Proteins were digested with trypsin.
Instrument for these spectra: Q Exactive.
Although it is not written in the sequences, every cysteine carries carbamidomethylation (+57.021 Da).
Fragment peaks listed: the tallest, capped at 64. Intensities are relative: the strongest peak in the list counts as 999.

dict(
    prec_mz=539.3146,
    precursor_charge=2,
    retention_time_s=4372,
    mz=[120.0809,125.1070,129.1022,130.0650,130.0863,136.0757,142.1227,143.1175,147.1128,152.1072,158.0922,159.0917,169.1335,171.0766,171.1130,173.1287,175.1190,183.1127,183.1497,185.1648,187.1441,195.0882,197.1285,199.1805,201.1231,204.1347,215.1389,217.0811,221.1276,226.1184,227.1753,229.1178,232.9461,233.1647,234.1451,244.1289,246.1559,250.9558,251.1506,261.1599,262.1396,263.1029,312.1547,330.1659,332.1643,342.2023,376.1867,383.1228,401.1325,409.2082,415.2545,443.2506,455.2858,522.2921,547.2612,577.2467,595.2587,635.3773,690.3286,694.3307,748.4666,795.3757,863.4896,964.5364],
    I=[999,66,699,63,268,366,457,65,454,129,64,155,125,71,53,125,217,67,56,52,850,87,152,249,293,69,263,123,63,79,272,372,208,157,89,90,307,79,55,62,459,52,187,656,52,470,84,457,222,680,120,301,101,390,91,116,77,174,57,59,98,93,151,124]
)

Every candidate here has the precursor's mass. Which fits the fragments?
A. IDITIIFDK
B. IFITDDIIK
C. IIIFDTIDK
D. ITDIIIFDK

Option D: ITDIIIFDK. Matched b and y ions stand at 9 for A, 3 for B, 4 for C and 11 for D.

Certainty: 0.99
Fragment assignments: 120.0809 immonium F; 129.1022 y1-H2O; 130.0863 y1-NH3; 147.1128 y1; 187.1441 a2; 197.1285 b2-H2O; 199.1805 internal II-CO; 201.1231 internal DI-CO; 215.1389 b2; 217.0811 internal TD; 227.1753 internal II; 229.1178 internal DI; 233.1647 internal IF-CO; 244.1289 y2-H2O; 261.1599 internal IF; 262.1396 y2; 263.1029 internal FD; 312.1547 b3-H2O; 330.1659 b3; 342.2023 internal DII; 376.1867 internal IFD; 409.2082 y3; 415.2545 a4; 443.2506 b4; 455.2858 internal DIII; 522.2921 y4; 635.3773 y5; 748.4666 y6; 863.4896 y7; 964.5364 y8